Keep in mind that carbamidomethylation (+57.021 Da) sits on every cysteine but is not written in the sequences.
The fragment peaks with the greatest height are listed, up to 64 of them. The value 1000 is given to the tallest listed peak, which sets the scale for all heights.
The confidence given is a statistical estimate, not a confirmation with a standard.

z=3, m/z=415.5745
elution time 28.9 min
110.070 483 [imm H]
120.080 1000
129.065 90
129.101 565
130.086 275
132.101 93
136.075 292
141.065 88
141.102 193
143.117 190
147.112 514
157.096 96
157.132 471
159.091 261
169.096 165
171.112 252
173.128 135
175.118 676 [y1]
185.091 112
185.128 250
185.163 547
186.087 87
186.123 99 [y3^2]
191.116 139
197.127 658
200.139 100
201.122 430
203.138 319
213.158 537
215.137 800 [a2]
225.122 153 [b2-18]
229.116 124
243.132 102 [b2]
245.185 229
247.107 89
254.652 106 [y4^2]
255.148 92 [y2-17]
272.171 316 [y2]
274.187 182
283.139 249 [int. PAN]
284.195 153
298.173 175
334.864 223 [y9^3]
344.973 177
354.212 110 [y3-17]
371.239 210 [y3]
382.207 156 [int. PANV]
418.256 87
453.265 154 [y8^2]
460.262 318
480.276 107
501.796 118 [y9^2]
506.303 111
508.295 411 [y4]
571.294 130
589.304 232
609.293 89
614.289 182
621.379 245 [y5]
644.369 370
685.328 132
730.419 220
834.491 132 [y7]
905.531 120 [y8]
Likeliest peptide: ELPANVIHVPR 99%
Modified residues: none; Precursor mass error: -1.6 ppm; Share of listed intensity explained: 31%; Cleavages seen: 8 of 10

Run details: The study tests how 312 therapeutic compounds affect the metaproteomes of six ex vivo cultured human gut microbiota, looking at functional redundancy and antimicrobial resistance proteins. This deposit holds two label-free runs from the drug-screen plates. Sample details: organism: human gut metagenome; material: feces (ex vivo cultured gut microbiota). The peptides come from proteins digested with trypsin. Instrument: Orbitrap Exploris 480, HCD.